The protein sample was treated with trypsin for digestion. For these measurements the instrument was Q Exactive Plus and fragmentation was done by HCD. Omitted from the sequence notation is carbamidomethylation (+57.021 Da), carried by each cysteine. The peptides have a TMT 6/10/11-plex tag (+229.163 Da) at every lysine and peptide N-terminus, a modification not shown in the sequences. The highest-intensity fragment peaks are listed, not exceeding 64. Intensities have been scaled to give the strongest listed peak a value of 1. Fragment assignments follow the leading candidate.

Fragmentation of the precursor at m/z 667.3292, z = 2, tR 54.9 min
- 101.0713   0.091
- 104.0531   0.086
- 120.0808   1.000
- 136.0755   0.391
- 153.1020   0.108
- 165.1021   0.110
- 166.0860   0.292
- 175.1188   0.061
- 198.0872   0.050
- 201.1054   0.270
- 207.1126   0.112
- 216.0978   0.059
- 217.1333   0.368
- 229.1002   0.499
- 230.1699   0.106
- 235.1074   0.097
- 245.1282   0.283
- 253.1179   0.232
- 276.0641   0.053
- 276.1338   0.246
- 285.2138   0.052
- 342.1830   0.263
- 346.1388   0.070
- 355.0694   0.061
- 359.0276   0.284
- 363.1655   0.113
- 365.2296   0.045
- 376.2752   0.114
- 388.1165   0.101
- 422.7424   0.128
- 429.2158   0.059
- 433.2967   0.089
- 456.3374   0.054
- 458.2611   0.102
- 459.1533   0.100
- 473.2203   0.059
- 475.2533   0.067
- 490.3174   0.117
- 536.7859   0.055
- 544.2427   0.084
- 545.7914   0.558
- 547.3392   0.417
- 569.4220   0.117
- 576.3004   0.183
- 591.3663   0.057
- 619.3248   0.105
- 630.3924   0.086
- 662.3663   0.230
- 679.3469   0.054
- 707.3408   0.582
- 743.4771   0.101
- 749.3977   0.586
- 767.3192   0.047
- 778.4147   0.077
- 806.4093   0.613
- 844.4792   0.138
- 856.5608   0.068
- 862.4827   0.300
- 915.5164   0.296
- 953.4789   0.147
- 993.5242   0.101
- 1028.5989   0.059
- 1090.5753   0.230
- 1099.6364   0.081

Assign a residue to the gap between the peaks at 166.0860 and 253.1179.
For a gap of 87.0319, the match is serine (S), with residue mass 87.0320.

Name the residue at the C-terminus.
It is phenylalanine (F).

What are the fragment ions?
m/z 166.0860: y1 +F
m/z 253.1179: y2 +S
m/z 475.2533: b2 +NM
m/z 576.3004: b3 +T
m/z 707.3408: b4 +M
m/z 806.4093: b5 +V
m/z 953.4789: b6 +F
m/z 235.1074: y2-H2O
m/z 363.1655: y3-H2O
m/z 679.3469: a4
m/z 778.4147: a5
m/z 101.0713: imm. Q
m/z 104.0531: imm. M
m/z 120.0808: imm. F
m/z 230.1699: intact tag

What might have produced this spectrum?
NMTMVFQSF
How sure: secure, 99%
Runners-up: none in contention